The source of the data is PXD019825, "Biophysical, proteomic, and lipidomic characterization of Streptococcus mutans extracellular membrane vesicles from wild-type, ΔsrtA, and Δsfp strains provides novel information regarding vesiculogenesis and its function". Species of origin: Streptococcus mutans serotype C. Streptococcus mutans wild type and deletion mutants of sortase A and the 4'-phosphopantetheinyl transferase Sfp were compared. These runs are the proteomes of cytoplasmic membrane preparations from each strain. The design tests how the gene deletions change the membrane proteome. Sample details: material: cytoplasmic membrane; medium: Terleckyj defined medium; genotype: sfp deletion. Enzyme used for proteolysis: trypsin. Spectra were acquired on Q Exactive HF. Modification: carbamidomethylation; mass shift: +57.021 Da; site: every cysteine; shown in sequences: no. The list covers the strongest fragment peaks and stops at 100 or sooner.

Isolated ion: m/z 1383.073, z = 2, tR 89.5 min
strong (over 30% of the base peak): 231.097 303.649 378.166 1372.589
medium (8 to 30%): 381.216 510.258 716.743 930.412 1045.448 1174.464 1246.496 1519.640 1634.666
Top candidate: TEFLYM(ox)DSQDFPTEDEQYEAYK - fairly high, 90%
Molecular formula: C123H169N25O46S
Monoisotopic mass: 2764.1374 Da
Intensity explained: 84%
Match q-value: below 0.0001
Protein's organism: Streptococcus mutans
Order taken from the database: T1-E2, L4-Q9, P12-E14, E16-Y18, A20-K22
Ion assignments: 381.216 [y3+], 510.258 [y4+], 930.412 [y7+], 1045.448 [y8+], 1372.589 [y11+], 1519.640 [y12+], 1634.666 [y13+], 231.097 [b2+], 378.166 [b3+], 1246.496 [b10+]